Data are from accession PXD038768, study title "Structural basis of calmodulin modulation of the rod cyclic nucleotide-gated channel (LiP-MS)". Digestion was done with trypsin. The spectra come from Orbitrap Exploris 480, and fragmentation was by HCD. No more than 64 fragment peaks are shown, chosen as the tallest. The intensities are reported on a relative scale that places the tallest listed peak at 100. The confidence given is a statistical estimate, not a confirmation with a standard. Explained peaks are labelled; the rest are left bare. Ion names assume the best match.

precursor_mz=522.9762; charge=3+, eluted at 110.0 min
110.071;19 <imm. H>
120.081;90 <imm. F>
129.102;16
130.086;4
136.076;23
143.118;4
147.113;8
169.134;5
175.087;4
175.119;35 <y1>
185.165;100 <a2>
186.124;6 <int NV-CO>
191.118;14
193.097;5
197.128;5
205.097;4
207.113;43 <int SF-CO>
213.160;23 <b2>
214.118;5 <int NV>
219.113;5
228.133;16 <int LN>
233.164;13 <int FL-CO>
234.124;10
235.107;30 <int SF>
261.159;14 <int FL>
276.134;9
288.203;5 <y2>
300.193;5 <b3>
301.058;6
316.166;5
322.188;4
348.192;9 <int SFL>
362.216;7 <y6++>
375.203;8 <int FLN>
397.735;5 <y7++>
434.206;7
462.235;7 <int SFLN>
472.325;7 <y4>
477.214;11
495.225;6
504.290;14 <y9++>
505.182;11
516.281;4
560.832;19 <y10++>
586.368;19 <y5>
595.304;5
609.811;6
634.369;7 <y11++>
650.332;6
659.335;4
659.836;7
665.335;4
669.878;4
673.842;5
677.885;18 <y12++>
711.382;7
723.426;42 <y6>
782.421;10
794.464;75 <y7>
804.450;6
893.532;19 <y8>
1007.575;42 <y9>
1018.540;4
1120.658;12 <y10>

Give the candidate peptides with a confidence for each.
LVSFLNVAHNAILR
Certainty: high, 99%

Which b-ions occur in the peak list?
b2 and b3.

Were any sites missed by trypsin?
No.

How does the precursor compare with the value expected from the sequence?
Theoretical m/z 522.9753; mass error +1.6 ppm.

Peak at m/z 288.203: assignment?
m/z 288.203, ion y2, the last 2 residues (LR), charge 1+.